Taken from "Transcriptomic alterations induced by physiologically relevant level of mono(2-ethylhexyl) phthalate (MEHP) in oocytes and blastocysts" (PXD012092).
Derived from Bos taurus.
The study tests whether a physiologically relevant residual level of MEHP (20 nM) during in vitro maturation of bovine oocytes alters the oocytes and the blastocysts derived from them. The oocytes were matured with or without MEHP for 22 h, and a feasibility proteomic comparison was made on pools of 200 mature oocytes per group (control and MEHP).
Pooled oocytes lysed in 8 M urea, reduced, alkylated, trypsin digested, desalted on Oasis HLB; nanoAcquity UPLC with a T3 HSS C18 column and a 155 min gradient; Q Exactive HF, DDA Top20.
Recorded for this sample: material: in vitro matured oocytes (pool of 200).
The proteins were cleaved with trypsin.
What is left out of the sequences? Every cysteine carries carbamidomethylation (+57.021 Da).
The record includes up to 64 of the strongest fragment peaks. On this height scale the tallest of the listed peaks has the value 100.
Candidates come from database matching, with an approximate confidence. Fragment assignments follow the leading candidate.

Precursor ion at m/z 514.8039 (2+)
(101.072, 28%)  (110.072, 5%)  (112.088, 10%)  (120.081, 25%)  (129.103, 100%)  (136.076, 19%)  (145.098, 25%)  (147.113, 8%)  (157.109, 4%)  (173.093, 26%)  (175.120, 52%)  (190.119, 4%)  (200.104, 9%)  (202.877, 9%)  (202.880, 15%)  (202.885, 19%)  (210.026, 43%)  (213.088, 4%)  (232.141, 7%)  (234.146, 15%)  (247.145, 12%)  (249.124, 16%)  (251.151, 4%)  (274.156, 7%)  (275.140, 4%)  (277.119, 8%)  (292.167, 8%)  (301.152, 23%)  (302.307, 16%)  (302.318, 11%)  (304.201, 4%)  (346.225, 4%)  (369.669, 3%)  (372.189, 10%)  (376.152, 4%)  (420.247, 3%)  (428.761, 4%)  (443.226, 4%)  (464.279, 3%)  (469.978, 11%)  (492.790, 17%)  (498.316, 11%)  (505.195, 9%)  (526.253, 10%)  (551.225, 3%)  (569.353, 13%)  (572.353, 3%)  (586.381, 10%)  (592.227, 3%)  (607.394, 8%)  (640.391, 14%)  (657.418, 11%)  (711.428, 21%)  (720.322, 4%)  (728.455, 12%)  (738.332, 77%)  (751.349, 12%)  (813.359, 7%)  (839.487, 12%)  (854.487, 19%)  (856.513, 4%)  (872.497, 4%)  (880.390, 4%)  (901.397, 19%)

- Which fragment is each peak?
  - 101.072: Imm-Q
- 112.088: Imm-R-NH3
- 145.098: a2
- 157.109: y1-H2O
- 173.093: b2
- 175.120: y1
- 301.152: b3
- 372.189: b4
- 420.247: y8-NH3(2+)
- 428.761: y8(2+)
- 443.226: b5
- 464.279: y9(2+)
- 498.316: y4-NH3
- 569.353: y5-NH3
- 586.381: y5
- 640.391: y6-NH3
- 657.418: y6
- 711.428: y7-NH3
- 728.455: y7
- 839.487: y8-NH3
- 854.487: b9
- 856.513: y8

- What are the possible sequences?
  1. TAQAAAALRR [near certain]

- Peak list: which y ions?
  y1, y5, y6, y7, y8 and y9.

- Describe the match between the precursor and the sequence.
  m/z calculated: 514.8016. Resulting error: +4.4 ppm.

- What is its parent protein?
  Galactokinase (GALK1, A6H768), residues 288 to 297.

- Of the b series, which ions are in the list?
  b2, b3, b4, b5 and b9.